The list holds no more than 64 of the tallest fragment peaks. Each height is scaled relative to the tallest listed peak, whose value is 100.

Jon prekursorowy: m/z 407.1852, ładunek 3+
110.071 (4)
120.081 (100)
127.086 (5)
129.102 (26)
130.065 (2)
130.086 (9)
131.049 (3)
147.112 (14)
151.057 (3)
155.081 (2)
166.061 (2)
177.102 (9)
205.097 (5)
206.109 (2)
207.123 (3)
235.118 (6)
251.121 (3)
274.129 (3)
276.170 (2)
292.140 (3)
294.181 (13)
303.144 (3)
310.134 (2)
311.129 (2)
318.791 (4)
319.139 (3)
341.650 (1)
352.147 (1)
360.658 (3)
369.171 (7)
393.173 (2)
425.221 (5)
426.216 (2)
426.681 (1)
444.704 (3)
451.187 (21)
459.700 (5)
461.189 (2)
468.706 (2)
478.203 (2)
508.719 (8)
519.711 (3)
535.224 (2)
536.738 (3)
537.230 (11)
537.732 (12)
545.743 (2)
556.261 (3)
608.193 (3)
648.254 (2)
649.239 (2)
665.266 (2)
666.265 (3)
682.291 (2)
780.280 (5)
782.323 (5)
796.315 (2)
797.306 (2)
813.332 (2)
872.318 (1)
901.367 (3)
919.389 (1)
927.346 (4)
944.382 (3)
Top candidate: unknown

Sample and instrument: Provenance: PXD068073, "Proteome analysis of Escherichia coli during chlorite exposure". Material from Escherichia coli was analysed. The proteins had been digested by trypsin. Source instrument: Orbitrap Astral.